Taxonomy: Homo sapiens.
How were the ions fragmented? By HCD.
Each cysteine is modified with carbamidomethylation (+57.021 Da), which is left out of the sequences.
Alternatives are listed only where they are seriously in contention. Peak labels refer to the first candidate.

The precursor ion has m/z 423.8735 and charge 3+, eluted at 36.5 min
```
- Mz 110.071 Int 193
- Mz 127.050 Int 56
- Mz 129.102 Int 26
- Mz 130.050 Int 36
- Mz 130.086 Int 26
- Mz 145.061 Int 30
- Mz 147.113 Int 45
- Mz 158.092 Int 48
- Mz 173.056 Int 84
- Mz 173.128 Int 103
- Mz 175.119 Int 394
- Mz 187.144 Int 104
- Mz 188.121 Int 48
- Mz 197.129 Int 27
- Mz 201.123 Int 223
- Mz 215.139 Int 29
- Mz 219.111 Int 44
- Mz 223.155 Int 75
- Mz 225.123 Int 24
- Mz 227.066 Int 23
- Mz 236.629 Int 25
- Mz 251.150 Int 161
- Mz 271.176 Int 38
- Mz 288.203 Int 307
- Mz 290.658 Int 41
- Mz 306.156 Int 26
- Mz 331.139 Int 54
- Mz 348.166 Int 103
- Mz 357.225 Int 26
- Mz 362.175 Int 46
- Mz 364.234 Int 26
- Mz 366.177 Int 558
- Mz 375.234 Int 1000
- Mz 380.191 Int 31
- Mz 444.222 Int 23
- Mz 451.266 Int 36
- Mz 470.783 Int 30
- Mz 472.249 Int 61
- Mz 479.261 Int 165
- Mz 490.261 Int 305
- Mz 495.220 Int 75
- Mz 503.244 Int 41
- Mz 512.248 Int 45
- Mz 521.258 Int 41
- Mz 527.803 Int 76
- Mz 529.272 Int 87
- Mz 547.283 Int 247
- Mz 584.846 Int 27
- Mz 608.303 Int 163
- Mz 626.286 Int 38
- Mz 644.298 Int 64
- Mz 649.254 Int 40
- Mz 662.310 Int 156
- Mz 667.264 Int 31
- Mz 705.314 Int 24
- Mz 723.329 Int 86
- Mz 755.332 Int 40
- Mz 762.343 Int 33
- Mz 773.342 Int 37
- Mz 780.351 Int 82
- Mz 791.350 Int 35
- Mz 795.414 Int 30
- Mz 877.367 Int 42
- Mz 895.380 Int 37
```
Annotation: y1 175.119; y2 288.203; y3 375.234; y3^2 188.121; y4 490.261; y5 547.283; y6 662.310; y7 791.350; b3 366.177; b4 479.261; b5 608.303; b6 723.329; b7 780.351; b8 895.380; y1-NH3 158.092; y2-NH3 271.176; y3-H2O 357.225; y4-H2O 472.249; y4-H2O^2 236.629; y5-H2O 529.272; y6-H2O 644.298; y7-H2O 773.342; y9-H2O^2 512.248; b3-H2O 348.166; b6-H2O 705.314; b7-H2O 762.343; b8-H2O 877.367; a2 201.123; a4 451.266; internal-DG-CO 145.061; internal-DG 173.056; internal-LH-CO 223.155; internal-LH 251.150; internal-LHI 364.234; internal-HIE 380.191; internal-HIED 495.220; imm. H 110.071
Putative peptide: DLHIEDGDSIR
Est. probability: 99%
Molecular formula: C52H84N16O21; Share of listed intensity explained: 82%; Cleavages seen: 8 of 10; Source protein: Persulfide dioxygenase ETHE1, mitochondrial (ETHE1, O95571); Residues: 111-121; Protein's organism: Homo sapiens; Residues whose order the peaks leave open: D1-H3